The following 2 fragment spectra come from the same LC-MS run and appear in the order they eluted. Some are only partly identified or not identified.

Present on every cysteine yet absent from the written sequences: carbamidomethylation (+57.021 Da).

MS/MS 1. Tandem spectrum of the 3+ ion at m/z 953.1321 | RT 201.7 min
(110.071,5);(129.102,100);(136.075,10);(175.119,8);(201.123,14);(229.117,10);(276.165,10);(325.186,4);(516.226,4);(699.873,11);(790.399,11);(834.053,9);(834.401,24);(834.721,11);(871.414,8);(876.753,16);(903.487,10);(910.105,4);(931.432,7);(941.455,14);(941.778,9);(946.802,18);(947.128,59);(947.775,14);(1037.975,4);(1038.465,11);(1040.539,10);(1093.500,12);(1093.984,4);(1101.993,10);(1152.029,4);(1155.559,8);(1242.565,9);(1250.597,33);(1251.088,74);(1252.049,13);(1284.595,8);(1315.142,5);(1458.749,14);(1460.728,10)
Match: EVKPTVQCICMNLQDHLNGLTETR at M+1
How sure: 0.75
Close rivals: EVKPTVQCICMNLQ(deam)DHLNGLTETR [0.10]
Precursor neutral mass: 2856.374 Da (M+1 peak)
Assigned peaks, taking the likeliest candidate:
y1 175.119
y2 276.165
y7 790.399
y8 903.487
y9 1040.539
y10 1155.559
y17^2+ 1037.975
y18^2+ 1101.993
y21^2+ 1250.597
y21^3+ 834.053
y22^3+ 876.753
b2 229.117
y18-NH3^2+ 1093.500
a2 201.123
prec-H2O^3+ 946.802
prec-NH3^3+ 947.128
H immonium 110.071
y21^2+ iso1 1251.088

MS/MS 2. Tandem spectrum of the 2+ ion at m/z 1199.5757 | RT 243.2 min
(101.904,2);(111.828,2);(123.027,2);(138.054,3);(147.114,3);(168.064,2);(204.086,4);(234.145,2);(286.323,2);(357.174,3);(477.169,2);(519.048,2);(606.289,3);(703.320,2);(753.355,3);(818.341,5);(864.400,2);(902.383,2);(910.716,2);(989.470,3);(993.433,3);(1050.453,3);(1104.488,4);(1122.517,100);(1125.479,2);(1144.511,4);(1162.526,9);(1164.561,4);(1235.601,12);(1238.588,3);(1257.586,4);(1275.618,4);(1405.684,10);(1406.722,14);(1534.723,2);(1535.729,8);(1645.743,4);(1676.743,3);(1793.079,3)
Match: SSLSCSLQEGLIPGSQFWDASK at M+1
How sure: 0.90
Close rivals: none
Mods: only the fixed ones
Precursor neutral mass: 2397.137 Da (M+1 peak)
Assigned peaks:
y1 147.114
y2 234.145
y5 606.289
y6 753.355
y10 1122.517
y11 1235.601
y13 1405.684
b11 1162.526
b12 1275.618
y7-NH3 864.400
b4-H2O 357.174
b11-H2O 1144.511
int. PGSQFW 703.320

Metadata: Sample origin: Homo sapiens. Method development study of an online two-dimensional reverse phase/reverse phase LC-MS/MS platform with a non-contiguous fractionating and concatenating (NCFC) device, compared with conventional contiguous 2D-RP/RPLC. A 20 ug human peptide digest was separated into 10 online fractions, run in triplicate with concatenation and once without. Tryptic peptide digest (20 ug), online 2D-RP/RPLC with first-dimension fractions concatenated or not, 10 fractions alternating between two trap/analytical columns, 360 min gradients, Q Exactive LC-MS/MS. Digestion of the proteins employed trypsin. Peptide fragmentation: HCD.